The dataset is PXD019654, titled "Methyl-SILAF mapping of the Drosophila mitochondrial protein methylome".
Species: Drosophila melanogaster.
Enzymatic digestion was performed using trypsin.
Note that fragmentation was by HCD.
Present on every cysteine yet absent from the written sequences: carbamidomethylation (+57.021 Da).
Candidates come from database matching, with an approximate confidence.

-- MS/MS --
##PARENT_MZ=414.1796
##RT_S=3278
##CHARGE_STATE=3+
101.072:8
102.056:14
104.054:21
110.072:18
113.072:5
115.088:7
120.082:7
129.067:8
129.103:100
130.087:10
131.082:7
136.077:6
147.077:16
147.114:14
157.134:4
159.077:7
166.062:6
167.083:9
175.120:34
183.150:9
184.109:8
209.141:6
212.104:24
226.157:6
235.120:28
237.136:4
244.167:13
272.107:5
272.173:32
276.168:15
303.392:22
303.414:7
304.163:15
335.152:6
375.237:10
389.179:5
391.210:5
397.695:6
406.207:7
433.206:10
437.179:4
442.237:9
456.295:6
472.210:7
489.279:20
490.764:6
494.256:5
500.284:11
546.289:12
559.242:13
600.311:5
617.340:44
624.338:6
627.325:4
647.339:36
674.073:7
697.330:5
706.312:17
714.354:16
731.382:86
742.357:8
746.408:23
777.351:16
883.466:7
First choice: SSGTMAFSHCR [0.99]
Modifications: only the fixed ones; Matched intensity: 17%; Measured neutral mass: 1239.517 Da; Residues whose order the peaks leave open: S1-M5
Labelled peaks: 175.120 is y1, 104.054 is Imm-M, 110.072 is Imm-H, 706.312 is y5, 777.351 is y6, 147.077 is a2, 559.242 is y4, 472.210 is y3, 120.082 is Imm-F, 335.152 is y2, 389.179 is y6²⁺
Likely interfering peptide: MKPHVTIEER [z=3] - 304.163 is y2, 433.206 is y3, 494.256 is b4, 546.289 is y4, 647.339 is y5, 746.408 is y6, 883.466 is y7